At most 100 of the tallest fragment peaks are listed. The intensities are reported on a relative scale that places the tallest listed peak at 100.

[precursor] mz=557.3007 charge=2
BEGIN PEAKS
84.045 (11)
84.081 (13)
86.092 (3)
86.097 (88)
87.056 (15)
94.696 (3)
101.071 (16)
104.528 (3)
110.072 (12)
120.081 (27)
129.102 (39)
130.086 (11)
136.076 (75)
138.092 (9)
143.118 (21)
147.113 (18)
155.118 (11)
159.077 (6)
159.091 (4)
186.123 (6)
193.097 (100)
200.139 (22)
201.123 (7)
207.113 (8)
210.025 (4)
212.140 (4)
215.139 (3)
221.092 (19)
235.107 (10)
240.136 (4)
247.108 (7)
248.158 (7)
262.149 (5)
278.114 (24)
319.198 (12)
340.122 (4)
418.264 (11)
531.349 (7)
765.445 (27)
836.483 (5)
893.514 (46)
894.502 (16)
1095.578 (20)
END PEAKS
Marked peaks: a2 193.10, imm L/I 86.10, imm Y 136.08, y9 893.51, y1-H2O 129.10, imm F 120.08, y7 765.45, b3 278.11, b2 221.09, y1 147.11, imm K-NH3 84.08, y3 319.20, y1-NH3 130.09, y4 418.26, int. SF 235.11, int. SF-CO 207.11, y2 248.16, y5 531.35, int. AS 159.08, y8 836.48
Peptide: GYGASFLVATK
How sure: 99%
Modifications: none | Precursor mass error: +0.2 ppm | Cleavages seen: 8 of 10 | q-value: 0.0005 | From protein: N-acetylmuramoyl-L-alanine amidase (SAMN05444388_10255, A0A1M6XRN2) | Protein positions: 351-361 | Protein's organism: Flavobacterium johnsoniae | Observed mass: 1112.587 Da | Residues the ladder does not order: G1-Y2, S5-F6

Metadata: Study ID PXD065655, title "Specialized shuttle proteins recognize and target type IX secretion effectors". Species sampled: Flavobacterium johnsoniae. Experimental condition: strain: CJ1827 (streptomycin-resistant derivative of ATCC 17061); material: cell lysate; medium: Casitone Yeast Extract (CYE); extract: anti-GFP co-immunoprecipitation after DSSO cross-linking. Protease: trypsin. Instrument of acquisition: Q Exactive Plus. Fragment m/z values are singly charged equivalents where a charge could be assigned, and as recorded otherwise.